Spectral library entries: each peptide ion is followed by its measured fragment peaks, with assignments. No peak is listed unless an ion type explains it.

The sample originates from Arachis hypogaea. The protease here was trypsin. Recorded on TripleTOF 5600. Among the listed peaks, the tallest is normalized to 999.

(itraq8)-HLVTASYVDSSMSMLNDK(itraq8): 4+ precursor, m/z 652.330
110.07	296	imm H
136.08	604	imm Y
305.21	534	intact tag
414.27	152	a1
442.27	446	b1
451.31	999	y1
555.36	327	b2
588.34	230	b8 2+
680.35	290	b10-H2O 2+
680.39	448	y3
737.46	153	b4-H2O
755.48	120	b4
793.46	205	y4
808.50	203	b5-H2O
895.53	463	b6-H2O
913.54	227	b6
1058.58	394	b7-H2O
1076.60	209	b7
1290.68	394	b9
1446.77	323	b11-H2O
1464.76	153	b11
1664.81	152	b13-H2O
ID confidence: 99%

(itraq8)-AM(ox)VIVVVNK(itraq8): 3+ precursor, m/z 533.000
305.21	127	intact tag
376.24	629	b1
451.32	466	y1
459.28	192	b2-CH4SO
523.28	999	b2
558.35	185	b3-CH4SO
565.36	571	y2
594.35	207	a3
622.36	679	b3
647.39	50	y3-NH3
664.42	242	y3
671.43	119	b4-CH4SO
735.43	152	b4
834.50	60	b5
862.55	122	y5
933.57	160	b6
ID confidence: 99%

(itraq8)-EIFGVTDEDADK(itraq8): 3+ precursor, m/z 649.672
360.10	138	internal DED
434.26	490	b1
451.32	999	y1
461.15	156	internal TDED
519.33	121	a2
529.33	147	b2-H2O
547.33	769	b2
566.35	353	y2
637.39	318	y3
694.42	342	b3
751.42	526	b4
752.40	412	y4
822.51	144	a5
850.51	193	b5
996.47	103	y6
1066.56	200	b7
1097.52	191	y7
ID confidence: 99%

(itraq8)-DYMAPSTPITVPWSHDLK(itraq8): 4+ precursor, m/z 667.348
136.08	338	imm Y
420.24	878	b1
451.32	577	y1
536.29	112	y6-H2O 2+
555.30	125	a2
564.39	296	y2
583.30	999	b2
634.35	97	y8-H2O 2+
685.36	111	y9-NH3 2+
686.34	320	a3
714.34	877	b3
736.34	113	internal PWSHDL
757.38	124	a4
785.39	464	b4
798.96	116	y11 2+
799.45	108	y4-NH3
816.48	132	y4
903.53	113	y5
951.44	101	b6-H2O
1052.50	108	b7-H2O
1070.50	101	b7
1186.65	813	y7
1386.74	130	y9
1499.86	124	y10
ID confidence: 99%